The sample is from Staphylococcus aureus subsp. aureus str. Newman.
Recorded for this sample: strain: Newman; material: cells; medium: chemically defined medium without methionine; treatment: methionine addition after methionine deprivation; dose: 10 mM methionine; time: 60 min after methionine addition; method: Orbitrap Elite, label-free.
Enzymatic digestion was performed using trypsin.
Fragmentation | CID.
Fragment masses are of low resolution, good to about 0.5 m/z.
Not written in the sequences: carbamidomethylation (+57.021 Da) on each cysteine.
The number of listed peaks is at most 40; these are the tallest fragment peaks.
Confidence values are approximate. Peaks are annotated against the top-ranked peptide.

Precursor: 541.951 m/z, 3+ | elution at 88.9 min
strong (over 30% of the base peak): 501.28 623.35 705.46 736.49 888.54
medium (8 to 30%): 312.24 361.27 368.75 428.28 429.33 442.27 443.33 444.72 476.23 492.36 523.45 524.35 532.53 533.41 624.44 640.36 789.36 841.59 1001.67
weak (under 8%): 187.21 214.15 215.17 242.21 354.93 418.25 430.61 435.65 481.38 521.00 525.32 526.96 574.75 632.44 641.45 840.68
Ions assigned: 361.27 (y2), 476.23 (y3), 623.35 (y4), 312.24 (y4++), 736.49 (y5), 368.75 (y5++), 418.25 (y6++), 705.46 (y11++), 215.17 (b2), 789.36 (b7), 888.54 (b8), 444.72 (b8++), 1001.67 (b9), 501.28 (b9++), 574.75 (b10++), 632.44 (b11++), 524.35 (y8-H2O++), 492.36 (b9-H2O++), 187.21 (a2), 624.44 (y4 13C)
Possible sequences: {"TLSKETEVIFDWR": "99%"}
Bond coverage: 6 of 12
Taxon: Staphylococcus aureus
Precursor neutral mass: 1622.831 Da
Stretches of unproven order: T1-L2, S3-E7, W12-R13